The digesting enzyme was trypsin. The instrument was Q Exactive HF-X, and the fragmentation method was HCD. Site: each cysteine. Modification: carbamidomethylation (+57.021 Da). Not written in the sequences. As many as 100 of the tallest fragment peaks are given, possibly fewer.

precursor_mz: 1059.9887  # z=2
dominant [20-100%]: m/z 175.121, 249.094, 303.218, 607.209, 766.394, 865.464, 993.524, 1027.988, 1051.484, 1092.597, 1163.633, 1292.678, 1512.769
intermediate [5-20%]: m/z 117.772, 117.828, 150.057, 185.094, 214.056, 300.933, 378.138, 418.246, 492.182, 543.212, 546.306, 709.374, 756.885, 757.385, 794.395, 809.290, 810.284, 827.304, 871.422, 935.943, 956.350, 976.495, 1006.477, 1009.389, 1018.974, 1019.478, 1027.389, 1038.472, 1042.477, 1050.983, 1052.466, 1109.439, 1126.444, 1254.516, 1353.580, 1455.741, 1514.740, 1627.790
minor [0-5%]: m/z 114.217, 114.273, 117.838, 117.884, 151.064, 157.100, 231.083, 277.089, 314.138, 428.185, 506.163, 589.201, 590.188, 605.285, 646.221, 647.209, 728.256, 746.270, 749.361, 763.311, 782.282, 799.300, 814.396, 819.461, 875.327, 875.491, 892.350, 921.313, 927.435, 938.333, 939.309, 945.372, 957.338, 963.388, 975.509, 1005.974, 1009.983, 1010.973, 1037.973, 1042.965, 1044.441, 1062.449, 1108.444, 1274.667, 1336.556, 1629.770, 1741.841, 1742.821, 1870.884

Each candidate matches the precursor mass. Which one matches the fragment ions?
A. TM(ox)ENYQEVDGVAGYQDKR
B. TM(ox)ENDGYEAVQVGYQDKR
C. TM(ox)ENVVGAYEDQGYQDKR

The answer is B. b and y ions matched: 18 for A, 28 for B and 16 for C.

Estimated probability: 0.99
Peak labels: 157.100 [internal-VG] | 175.121 [y1] | 185.094 [b2-CH4SO] | 231.083 [b2-H2O] | 249.094 [b2] | 277.089 [internal-M(ox)E] | 303.218 [y2] | 314.138 [b3-CH4SO] | 378.138 [b3] | 418.246 [y3] | 428.185 [b4-CH4SO] | 492.182 [b4] | 506.163 [internal-M(ox)END] | 543.212 [b5-CH4SO] | 546.306 [y4] | 589.201 [b5-H2O] | 590.188 [b5-NH3] | 607.209 [b5] | 646.221 [b6-H2O] | 647.209 [b6-NH3] | 709.374 [y5] | 749.361 [y6-NH3] | 756.885 [y13^2] | 757.385 [y13^2 isotope] | 766.394 [y6] | 799.300 [a7] | 809.290 [b7-H2O] | 814.396 [y14^2] | 827.304 [b7] | 865.464 [y7] | 871.422 [y15^2] | 892.350 [b8-CH4SO] | 927.435 [y16-NH3^2] | 935.943 [y16^2] | 938.333 [b8-H2O] | 939.309 [b8-NH3] | 956.350 [b8] | 975.509 [y8-H2O] | 976.495 [y8-NH3] | 993.524 [y8] | 1027.389 [b9] | 1027.988 [prec-CH4SO^2] | 1050.983 [prec-H2O^2] | 1051.484 [prec-H2O^2 isotope] | 1062.449 [b10-CH4SO] | 1092.597 [y9] | 1108.444 [b10-H2O] | 1109.439 [b10-H2O isotope] | 1126.444 [b10] | 1163.633 [y10] | 1254.516 [b11] | 1274.667 [y11-H2O] | 1292.678 [y11] | 1336.556 [b12-NH3] | 1353.580 [b12] | 1455.741 [y12] | 1512.769 [y13] | 1627.790 [y14] | 1741.841 [y15] | 1870.884 [y16]